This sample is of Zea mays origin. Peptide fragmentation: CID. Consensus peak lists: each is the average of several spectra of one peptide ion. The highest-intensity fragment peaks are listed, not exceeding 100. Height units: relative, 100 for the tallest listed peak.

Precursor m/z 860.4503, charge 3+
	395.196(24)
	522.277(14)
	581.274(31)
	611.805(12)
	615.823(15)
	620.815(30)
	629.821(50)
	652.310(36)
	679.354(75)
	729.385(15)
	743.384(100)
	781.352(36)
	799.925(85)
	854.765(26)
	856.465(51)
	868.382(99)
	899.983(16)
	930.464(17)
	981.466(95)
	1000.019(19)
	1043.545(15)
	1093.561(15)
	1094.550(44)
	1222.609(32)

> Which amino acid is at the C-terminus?
It is arginine (R).

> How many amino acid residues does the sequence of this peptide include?
The peptide is 23 residues long.

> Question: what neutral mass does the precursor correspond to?
Taking the proton mass 1.00728 off the m/z and then multiplying by 3 gives 2578.329 Da.

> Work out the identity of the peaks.
  395.196 y3
  581.274 y4
  652.310 y5
  781.352 y6
  868.382 y7
  981.466 y8
  1094.550 y9
  1222.609 y10
  611.805 y10^2
  930.464 b9
  1043.545 b10
  522.277 b10^2
  629.821 b12^2
  679.354 b13^2
  743.384 b14^2
  799.925 b15^2
  856.465 b16^2
  899.983 b17^2
  1000.019 b19^2
  620.815 b12-H2O^2
  854.765 precursor-NH3^3

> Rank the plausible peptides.
GVVHTHEGILSQVQILSEAWGYR
How sure: 99%

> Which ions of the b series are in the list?
b9, b10, b12, b13, b14, b15, b16, b17 and b19.

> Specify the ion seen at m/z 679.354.
m/z 679.354 is identified as b13^2, representing the first 13 residues (GVVHTHEGILSQV), charge 2+.